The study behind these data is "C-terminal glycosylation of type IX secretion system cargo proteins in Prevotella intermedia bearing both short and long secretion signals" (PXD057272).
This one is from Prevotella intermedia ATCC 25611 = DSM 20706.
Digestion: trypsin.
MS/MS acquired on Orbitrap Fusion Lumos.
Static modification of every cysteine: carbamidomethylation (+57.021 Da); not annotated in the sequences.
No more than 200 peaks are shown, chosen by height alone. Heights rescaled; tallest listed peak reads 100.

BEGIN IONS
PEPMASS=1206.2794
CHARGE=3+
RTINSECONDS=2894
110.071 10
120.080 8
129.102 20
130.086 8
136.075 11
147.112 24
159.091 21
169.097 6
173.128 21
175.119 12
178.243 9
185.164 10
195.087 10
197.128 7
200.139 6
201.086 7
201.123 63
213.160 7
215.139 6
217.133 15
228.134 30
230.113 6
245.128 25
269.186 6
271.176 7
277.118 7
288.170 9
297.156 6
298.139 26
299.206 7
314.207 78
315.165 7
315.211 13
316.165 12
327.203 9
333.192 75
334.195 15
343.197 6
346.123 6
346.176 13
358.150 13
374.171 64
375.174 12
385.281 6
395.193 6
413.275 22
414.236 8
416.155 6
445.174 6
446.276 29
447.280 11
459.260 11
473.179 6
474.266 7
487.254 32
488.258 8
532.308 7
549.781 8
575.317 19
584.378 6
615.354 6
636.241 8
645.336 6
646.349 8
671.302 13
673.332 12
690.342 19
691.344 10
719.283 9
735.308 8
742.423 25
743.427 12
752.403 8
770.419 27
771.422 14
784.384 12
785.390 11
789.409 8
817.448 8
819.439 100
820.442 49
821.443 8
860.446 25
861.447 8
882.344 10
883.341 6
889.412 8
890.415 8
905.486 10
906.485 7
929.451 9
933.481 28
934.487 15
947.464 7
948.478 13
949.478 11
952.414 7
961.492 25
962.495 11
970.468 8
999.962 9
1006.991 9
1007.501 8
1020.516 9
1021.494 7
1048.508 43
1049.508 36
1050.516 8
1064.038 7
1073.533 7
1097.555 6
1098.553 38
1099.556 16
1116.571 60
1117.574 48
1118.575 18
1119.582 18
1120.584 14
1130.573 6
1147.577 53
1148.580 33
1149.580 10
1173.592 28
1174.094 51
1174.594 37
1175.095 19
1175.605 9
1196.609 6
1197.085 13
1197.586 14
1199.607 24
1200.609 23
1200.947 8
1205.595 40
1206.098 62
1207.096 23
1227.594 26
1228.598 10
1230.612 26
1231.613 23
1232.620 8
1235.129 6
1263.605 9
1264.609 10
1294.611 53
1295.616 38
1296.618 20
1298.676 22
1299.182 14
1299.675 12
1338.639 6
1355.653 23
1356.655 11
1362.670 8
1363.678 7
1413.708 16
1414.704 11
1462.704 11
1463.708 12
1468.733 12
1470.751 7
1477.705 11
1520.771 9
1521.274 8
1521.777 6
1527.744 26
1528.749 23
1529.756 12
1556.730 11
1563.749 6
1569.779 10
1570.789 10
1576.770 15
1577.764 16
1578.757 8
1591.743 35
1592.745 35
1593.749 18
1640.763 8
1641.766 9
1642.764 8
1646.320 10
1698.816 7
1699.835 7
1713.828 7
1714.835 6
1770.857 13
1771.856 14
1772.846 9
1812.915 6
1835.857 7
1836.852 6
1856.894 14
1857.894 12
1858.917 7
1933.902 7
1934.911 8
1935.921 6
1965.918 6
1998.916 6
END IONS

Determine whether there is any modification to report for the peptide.
Negative.

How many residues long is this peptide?
Its length is 34 residues.

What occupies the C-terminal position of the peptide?
R, arginine.

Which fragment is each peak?
y1 +R 175.119
y4 +EVA 474.266
y6 +SE 690.342
y7 +V 789.409
y8 +A 860.446
y9 +T 961.492
y10 +H 1098.553
y10 2+ 549.781
y11 +E 1227.594
y12 +Q 1355.653
y13 +L 1468.733
y14 +T 1569.779
y15 +E 1698.816
y17 +SA 1856.894
y19 2+ +GV 1006.991
y24 2+ 1298.676
y28 2+ 1520.771
y31 3+ +VSY 1130.573
b3 +GGI 228.134
b4 +V 327.203
b5 +S 414.236
a3 200.139
a4 299.206
imm H 110.071
imm Y 136.075
y6 M+1 691.344
y8 M+1 861.447
y9 M+1 962.495
y19 2+ M+1 1007.501
y10 M+1 1099.556
y11 M+1 1228.598
y24 2+ M+1 1299.182
y24 2+ M+2 1299.675
y12 M+1 1356.655
y28 2+ M+1 1521.274
y28 2+ M+2 1521.777
y14 M+1 1570.789
y17 M+1 1857.894

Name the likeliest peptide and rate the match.
1) GGIVSYTDEVKTQLLGVSAETLQEHTAVSEEVAR (99%)
Further peaks fit a co-eluting peptide: TVLVYGHYDVM[Oxidation]PAEPFELWK (2+, m/z 1205.59): y1 147.112, b2 201.123, b3 314.207, y2 333.192, b4 413.275, y3 446.276, y4 575.317, b7 770.419, y6 819.439, b8 933.481, y7 948.478, b9 1048.508, y9 1116.571, b10 1147.577, y10 1263.605, b11 1294.611, y11 1362.670, b13 1462.704, y12 1477.705, b14 1591.743, y13 1640.763, b16 1835.857